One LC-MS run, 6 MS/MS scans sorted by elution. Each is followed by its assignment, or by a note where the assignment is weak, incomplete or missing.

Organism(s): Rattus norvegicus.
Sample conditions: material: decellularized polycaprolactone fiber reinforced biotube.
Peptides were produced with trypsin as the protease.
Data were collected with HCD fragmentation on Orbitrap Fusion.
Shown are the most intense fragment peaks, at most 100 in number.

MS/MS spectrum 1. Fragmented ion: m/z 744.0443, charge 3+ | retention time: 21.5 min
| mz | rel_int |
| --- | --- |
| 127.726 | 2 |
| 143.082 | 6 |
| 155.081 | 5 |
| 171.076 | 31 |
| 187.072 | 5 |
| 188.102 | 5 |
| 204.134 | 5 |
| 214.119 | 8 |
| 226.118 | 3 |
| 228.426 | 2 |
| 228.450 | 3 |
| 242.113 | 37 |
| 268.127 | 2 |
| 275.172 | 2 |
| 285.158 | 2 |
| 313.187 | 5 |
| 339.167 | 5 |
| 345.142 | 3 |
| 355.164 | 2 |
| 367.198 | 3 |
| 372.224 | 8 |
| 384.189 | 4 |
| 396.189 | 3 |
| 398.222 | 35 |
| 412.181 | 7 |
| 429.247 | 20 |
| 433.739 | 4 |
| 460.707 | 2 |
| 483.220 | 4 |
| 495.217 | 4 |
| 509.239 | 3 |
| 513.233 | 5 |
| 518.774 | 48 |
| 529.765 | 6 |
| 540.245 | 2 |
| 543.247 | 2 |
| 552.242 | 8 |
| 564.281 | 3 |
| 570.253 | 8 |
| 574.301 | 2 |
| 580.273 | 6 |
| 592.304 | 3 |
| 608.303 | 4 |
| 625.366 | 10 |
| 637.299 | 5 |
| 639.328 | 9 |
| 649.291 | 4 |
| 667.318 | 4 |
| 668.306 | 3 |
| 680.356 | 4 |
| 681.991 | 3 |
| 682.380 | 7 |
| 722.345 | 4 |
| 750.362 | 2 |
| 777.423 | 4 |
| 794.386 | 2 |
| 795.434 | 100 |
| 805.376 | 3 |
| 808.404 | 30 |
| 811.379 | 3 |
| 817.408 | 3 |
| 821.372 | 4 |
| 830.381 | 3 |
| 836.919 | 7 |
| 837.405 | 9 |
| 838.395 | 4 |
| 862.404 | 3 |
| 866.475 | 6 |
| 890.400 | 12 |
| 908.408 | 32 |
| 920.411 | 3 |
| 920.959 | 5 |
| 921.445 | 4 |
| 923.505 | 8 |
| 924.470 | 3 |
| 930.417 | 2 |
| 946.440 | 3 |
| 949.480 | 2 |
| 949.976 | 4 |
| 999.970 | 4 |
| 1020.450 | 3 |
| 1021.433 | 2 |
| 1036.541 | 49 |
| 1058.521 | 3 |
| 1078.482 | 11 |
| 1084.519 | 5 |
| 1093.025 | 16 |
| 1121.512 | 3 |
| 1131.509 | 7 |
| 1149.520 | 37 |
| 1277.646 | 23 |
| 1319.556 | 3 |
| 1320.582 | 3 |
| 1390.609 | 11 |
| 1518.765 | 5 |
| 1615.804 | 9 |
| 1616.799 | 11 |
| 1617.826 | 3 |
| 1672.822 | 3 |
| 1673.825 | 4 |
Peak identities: no assignments
Leading candidate: not identified

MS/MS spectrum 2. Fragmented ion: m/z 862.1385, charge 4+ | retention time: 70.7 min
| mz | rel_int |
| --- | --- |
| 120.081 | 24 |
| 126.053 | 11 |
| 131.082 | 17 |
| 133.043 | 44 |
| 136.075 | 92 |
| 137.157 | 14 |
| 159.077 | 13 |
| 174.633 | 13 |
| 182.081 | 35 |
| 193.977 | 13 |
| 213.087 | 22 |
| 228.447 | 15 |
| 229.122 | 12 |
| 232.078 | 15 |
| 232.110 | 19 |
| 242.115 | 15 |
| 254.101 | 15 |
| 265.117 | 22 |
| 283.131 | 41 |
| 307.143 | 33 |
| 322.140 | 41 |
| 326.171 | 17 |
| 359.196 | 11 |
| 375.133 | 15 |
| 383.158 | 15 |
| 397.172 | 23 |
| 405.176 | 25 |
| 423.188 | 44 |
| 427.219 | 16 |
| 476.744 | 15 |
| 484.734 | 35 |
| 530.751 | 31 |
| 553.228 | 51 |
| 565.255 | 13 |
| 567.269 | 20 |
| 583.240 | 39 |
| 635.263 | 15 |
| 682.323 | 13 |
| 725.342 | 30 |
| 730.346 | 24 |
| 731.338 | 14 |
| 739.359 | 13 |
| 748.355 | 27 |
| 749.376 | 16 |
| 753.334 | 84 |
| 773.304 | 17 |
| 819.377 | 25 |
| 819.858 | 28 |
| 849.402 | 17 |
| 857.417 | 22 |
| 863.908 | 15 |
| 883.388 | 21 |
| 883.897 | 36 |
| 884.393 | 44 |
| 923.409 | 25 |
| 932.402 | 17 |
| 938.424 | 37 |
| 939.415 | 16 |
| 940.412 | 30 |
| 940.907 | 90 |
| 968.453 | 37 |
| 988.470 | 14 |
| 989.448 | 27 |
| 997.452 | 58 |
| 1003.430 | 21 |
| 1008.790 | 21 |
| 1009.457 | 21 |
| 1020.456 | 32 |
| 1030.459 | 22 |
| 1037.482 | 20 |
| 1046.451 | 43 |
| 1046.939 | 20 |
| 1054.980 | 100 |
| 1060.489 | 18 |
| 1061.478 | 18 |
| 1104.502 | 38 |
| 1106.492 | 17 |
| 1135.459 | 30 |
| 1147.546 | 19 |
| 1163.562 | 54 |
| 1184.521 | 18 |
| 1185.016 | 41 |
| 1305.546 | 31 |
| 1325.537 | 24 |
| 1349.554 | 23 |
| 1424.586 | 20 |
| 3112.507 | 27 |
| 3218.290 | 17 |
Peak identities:
| m/z | ion |
|---|---|
| 120.081 | imm F |
| 131.082 | a2+ |
| 133.043 | imm C(cam) |
| 136.075 | imm Y |
| 159.077 | b2+ |
| 307.143 | y2+ |
| 322.140 | b3+ |
| 326.171 | PDI internal |
| 375.133 | C[Carbamidomethyl]VD internal |
| 405.176 | b4-H2O+ |
| 423.188 | b4+ |
| 427.219 | TPDI internal |
| 635.263 | b6+ |
| 730.346 | b7-H2O+ |
| 739.359 | y12++ |
| 748.355 | b7+ |
| 819.377 | y13++ |
| 849.402 | b8+ |
| 883.897 | y14++ |
| 884.393 | y14++ M+1 |
| 932.402 | y15-NH3++ |
| 938.424 | y7+ |
| 940.907 | y15++ |
| 989.448 | b10-H2O+ |
| 997.452 | y16++ |
| 1046.451 | y17-NH3++ |
| 1054.980 | y17++ |
| 1060.489 | b11-H2O+ |
| 1104.502 | y18++ |
| 1163.562 | y9+ |
| 1184.521 | y19++ |
| 1185.016 | y19++ M+1 |
Leading candidate: TGYTPDITGTAC[Carbamidomethyl]VDLNEC[Carbamidomethyl]N[Deamidated]QAPKPC[Carbamidomethyl]NFIC[Carbamidomethyl]K - 0.75; TGYTPDITGTAC[Carbamidomethyl]VDLNEC[Carbamidomethyl]NQ[Deamidated]APKPC[Carbamidomethyl]NFIC[Carbamidomethyl]K - 0.15
The fragments leave the site open.
Protein match: Fibrillin-1 (Fbn1, A6HPX0)

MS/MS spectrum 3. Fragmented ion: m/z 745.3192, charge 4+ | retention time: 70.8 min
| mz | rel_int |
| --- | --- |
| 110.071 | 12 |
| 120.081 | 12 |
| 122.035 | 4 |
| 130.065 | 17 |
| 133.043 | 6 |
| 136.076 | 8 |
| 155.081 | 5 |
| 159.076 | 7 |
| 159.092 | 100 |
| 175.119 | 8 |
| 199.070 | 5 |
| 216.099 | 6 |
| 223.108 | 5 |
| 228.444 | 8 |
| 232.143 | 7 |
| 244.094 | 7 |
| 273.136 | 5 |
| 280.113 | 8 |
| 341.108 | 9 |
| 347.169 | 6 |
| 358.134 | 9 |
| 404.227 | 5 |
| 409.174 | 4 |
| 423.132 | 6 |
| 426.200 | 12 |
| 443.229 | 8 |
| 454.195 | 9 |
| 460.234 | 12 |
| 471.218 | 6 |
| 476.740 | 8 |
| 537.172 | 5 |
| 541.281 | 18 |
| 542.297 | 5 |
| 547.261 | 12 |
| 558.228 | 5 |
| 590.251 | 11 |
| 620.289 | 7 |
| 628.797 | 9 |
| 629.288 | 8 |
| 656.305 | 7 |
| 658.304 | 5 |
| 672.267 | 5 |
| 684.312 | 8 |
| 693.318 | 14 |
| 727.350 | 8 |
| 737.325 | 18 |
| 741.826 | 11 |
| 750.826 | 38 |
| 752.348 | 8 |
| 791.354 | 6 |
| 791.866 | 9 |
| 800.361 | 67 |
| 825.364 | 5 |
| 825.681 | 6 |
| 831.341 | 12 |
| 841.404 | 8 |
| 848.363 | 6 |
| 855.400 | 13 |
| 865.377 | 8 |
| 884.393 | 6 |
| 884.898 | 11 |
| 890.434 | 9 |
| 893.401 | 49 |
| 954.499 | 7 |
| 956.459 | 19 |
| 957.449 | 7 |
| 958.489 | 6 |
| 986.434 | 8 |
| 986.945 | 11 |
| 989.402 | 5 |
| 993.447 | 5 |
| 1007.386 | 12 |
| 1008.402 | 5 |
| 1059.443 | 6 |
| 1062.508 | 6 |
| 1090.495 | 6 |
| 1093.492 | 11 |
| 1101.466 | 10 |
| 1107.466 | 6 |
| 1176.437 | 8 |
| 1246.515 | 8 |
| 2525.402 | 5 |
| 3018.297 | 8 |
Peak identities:
| m/z | ion |
|---|---|
| 110.071 | imm H |
| 120.081 | imm F |
| 133.043 | imm C(cam) |
| 136.076 | imm Y |
| 159.076 | SA internal |
| 159.092 | imm W |
| 175.119 | y1+ |
| 216.099 | a2+ |
| 244.094 | b2+ |
| 341.108 | b3-NH3+ |
| 358.134 | b3+ |
| 404.227 | y4+ |
| 423.132 | C[Carbamidomethyl]FD internal |
| 454.195 | b4-NH3+ |
| 471.218 | b4+ |
| 537.172 | C[Carbamidomethyl]FDN internal |
| 541.281 | y5+ |
| 547.261 | y10++ |
| 620.289 | y11-NH3++ |
| 628.797 | y11++ |
| 656.305 | y6+ |
| 684.312 | y12-H2O++ |
| 693.318 | y12++ |
| 727.350 | y7+ |
| 741.826 | y13-H2O++ |
| 750.826 | y13++ |
| 791.354 | y14-H2O++ |
| 800.361 | y14++ |
| 855.400 | y8+ |
| 884.393 | y15-H2O++ |
| 884.898 | y15-NH3++ |
| 893.401 | y15++ |
| 956.459 | y9+ |
| 986.434 | y16++ |
| 1007.386 | b8+ |
| 1093.492 | y10+ |
| 1176.437 | b9-NH3+ |
Leading candidate: QN[Deamidated]NIC[Carbamidomethyl]FDNWWVDEYHTQADHSAAR - 0.85; QNN[Deamidated]IC[Carbamidomethyl]FDNWWVDEYHTQADHSAAR - 0.15
The fragments leave the site open.
Mass error: +0.1 ppm
Residues the ladder does not order: Q1-N2, C5-N8, S21-A23

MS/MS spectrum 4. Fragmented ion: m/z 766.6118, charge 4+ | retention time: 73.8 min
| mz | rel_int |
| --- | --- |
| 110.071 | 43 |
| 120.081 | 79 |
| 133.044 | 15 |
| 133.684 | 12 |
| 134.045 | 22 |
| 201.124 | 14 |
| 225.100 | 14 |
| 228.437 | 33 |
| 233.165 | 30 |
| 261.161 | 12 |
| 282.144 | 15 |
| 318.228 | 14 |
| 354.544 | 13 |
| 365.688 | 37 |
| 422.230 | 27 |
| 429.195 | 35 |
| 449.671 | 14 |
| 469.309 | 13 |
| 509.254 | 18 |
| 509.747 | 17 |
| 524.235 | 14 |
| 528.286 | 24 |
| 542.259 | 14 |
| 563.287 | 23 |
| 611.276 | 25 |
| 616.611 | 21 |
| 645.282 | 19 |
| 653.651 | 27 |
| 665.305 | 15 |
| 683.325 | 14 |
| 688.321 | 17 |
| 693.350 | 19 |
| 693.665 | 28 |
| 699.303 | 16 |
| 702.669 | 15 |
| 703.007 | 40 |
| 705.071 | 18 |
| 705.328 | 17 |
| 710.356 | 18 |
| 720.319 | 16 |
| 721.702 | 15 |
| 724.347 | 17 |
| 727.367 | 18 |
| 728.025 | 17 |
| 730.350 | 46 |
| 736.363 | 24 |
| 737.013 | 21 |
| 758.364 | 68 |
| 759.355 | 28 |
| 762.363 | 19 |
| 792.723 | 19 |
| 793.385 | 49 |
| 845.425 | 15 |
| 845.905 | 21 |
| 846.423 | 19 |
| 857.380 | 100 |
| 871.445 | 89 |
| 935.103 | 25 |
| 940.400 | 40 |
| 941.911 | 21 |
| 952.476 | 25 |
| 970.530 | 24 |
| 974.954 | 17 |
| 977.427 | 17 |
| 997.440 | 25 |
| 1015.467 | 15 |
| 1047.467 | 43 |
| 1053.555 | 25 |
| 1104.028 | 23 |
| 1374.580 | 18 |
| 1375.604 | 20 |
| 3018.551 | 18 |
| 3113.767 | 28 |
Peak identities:
| m/z | ion |
|---|---|
| 110.071 | imm H |
| 120.081 | imm F |
| 133.044 | imm C(cam) |
| 134.045 | y1+ |
| 201.124 | LS internal |
| 225.100 | SH internal |
| 233.165 | a2+ |
| 261.161 | b2+ |
| 429.195 | y8++ |
| 542.259 | y5+ |
| 645.282 | b5+ |
| 653.651 | b17+++ |
| 702.669 | b18+++ |
| 736.363 | b19+++ |
| 758.364 | b6+ |
| 762.363 | prec-NH3++++ |
| 793.385 | y8-CH4SO+ |
| 845.425 | b14++ |
| 857.380 | y8+ |
| 871.445 | b7+ |
| 935.103 | y25+++ |
| 940.400 | y17++ |
| 970.530 | b8+ |
| 1015.467 | y19-CH4SO++ |
| 1047.467 | y19++ |
| 1053.555 | b9-H2O+ |
| 1104.028 | b19++ |
| 1374.580 | y13+ |
Leading candidate: FLSHC[Carbamidomethyl]LLVTLAC[Carbamidomethyl]HHPGDFTPAM[Oxidation]HASLD - 0.60; FLSHC[Carbamidomethyl]LLVTLAC[Carbamidomethyl]HHPGDFTP[Oxidation]AMHASLD - 0.30
The fragments leave the site open.

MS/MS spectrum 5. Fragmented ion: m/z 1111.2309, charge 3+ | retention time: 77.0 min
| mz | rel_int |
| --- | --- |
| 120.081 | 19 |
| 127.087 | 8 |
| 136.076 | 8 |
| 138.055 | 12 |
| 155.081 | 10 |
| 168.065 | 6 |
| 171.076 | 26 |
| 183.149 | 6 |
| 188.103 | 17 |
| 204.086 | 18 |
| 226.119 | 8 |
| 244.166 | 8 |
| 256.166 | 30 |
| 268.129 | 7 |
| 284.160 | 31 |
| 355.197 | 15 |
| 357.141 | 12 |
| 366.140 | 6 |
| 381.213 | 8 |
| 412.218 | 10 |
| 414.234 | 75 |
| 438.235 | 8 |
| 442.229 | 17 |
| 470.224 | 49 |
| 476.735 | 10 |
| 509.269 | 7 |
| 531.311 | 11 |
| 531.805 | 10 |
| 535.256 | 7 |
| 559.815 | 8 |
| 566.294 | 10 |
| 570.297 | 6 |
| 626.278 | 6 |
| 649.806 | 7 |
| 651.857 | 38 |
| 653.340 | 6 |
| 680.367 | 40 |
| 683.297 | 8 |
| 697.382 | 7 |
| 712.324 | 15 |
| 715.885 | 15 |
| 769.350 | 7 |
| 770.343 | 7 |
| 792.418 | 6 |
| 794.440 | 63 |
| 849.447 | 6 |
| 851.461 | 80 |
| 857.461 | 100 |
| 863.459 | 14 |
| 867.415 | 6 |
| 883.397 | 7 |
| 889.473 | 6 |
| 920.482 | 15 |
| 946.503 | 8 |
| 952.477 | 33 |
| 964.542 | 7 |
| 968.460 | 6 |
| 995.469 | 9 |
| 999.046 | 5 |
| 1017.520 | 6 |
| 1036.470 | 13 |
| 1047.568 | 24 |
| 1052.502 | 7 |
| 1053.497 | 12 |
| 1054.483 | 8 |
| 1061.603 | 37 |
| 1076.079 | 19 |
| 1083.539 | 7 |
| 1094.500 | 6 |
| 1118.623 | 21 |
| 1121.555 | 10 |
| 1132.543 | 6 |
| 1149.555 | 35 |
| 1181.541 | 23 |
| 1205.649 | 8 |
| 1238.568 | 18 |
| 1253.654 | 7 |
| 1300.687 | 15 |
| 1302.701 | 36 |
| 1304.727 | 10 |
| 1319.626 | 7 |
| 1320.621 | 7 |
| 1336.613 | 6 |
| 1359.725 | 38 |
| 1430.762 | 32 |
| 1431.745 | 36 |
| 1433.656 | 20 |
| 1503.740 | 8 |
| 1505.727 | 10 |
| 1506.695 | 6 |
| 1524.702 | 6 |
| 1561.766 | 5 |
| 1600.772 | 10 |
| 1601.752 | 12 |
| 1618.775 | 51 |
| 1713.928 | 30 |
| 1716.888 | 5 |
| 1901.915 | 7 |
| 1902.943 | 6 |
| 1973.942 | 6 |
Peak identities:
| m/z | ion |
|---|---|
| 127.087 | GP-CO internal |
| 155.081 | GP internal |
| 171.076 | P[Oxidation]G internal |
| 226.119 | AGP internal |
| 244.166 | y2+ |
| 268.129 | GPP[Oxidation] internal |
| 284.160 | y3-NH3+ |
| 355.197 | P[Oxidation]GIA internal |
| 357.141 | b4+ |
| 381.213 | PP[Oxidation]GI internal |
| 412.218 | P[Oxidation]GIAG internal |
| 414.234 | y4+ |
| 442.229 | a5+ |
| 470.224 | b5+ |
| 509.269 | P[Oxidation]GIAGP internal |
| 531.311 | y11++ |
| 559.815 | y12++ |
| 651.857 | y14++ |
| 680.367 | y15++ |
| 697.382 | y7+ |
| 715.885 | y16++ |
| 792.418 | y18-NH3++ |
| 794.440 | y8+ |
| 851.461 | y9+ |
| 857.461 | y19++ |
| 964.542 | y10+ |
| 999.046 | y22++ |
| 1036.470 | b11-NH3+ |
| 1047.568 | y23++ |
| 1053.497 | b11+ |
| 1061.603 | y11+ |
| 1076.079 | y24++ |
| 1118.623 | y12+ |
| 1181.541 | b12+ |
| 1205.649 | y13+ |
| 1238.568 | b13+ |
| 1302.701 | y14+ |
| 1359.725 | y15+ |
| 1430.762 | y16+ |
| 1431.745 | y31++ |
| 1600.772 | b17-H2O+ |
| 1601.752 | b17-NH3+ |
| 1618.775 | b17+ |
| 1713.928 | y19+ |
| 1901.915 | b20+ |
Leading candidate: GEP[Oxidation]GIP[Oxidation]GDQGLQGPP[Oxidation]GIP[Oxidation]GIAGPSGPIGPP[Oxidation]GIP[Oxidation]GPK - 0.70

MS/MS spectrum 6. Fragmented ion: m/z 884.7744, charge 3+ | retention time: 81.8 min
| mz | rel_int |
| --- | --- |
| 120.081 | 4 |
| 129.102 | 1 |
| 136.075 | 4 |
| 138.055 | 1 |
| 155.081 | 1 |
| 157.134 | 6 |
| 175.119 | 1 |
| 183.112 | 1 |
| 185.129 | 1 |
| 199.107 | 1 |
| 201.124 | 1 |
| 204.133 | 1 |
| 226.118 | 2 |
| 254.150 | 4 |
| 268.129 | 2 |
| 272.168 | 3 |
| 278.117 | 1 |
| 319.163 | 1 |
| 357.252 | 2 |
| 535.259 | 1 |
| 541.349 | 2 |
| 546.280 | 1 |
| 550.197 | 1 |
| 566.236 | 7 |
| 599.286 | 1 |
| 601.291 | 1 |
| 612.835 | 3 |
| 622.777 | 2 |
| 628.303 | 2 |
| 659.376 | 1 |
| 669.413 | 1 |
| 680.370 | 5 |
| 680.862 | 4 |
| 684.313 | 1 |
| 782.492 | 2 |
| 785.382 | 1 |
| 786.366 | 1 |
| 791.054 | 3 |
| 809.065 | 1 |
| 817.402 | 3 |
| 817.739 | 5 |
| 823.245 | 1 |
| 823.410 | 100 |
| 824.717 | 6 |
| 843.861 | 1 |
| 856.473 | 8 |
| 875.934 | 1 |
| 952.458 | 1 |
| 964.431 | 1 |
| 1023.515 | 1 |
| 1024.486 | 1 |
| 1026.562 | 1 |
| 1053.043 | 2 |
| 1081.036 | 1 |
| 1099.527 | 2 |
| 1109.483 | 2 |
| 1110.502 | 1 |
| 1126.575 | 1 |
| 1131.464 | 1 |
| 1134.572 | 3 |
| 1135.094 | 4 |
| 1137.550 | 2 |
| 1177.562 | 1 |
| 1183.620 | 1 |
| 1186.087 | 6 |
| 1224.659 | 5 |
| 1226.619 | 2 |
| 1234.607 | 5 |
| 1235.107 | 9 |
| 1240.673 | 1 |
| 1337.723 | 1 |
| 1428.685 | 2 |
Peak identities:
| m/z | ion |
|---|---|
| 157.134 | a2+ |
| 175.119 | y1+ |
| 185.129 | b2+ |
| 272.168 | y2+ |
| 541.349 | y5+ |
| 612.835 | y11++ |
| 669.413 | y6+ |
| 782.492 | y7+ |
| 791.054 | y22+++ |
| 823.410 | y23+++ |
| 1023.515 | y19++ |
| 1026.562 | y9+ |
| 1137.550 | y21++ |
| 1177.562 | y22-NH3++ |
| 1186.087 | y22++ |
| 1224.659 | y11+ |
| 1234.607 | y23++ |
| 1235.107 | y23++ M+1 |
| 1428.685 | b14+ |
Leading candidate: AIPPNNSNAAEVDLPTEDLQGLVPR with a sodium ion in place of a proton (+21.982 Da) (unlocalised) - 0.90
Protein match: Coagulation factor XIII A chain (F13a1, A6J7C8)